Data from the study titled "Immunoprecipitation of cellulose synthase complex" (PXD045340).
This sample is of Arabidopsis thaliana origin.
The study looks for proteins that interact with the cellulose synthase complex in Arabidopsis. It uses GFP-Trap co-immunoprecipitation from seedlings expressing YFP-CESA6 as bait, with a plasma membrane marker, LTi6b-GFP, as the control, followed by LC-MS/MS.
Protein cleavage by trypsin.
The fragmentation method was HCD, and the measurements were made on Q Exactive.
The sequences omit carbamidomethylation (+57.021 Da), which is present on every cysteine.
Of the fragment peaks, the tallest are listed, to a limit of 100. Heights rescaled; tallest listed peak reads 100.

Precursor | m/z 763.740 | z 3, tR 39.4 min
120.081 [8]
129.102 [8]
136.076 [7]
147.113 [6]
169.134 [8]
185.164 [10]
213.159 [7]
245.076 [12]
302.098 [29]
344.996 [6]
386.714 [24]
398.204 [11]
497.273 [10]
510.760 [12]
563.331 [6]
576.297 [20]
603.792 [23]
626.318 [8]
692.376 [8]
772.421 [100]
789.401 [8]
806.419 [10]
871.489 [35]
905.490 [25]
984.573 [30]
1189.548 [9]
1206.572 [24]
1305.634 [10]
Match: QIHALENVDEGVIVPVSNVEK, probability 99%
Modified residues: none | Chemical formula: C100H165N27O34 | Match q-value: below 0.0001 | From protein: Cellulose synthase A catalytic subunit 2 [UDP-forming] (CESA2, O48947) | Protein's organism: Arabidopsis thaliana
Annotated peaks:
- y1-H2O, 129.102
- y1, 147.113
- int VI-CO, 185.164
- int VI, 213.159
- int DE, 245.076
- int DEG, 302.098
- y7^2, 386.714
- int PVSN, 398.204
- int PVSNV, 497.273
- b9^2, 510.760
- b5, 563.331
- y5, 576.297
- b11^2, 603.792
- int PVSNVE, 626.318
- b6, 692.376
- y7, 772.421
- b7-NH3, 789.401
- b7, 806.419
- y8, 871.489
- b8, 905.490
- y9, 984.573
- b11-NH3, 1189.548
- b11, 1206.572
- b12, 1305.634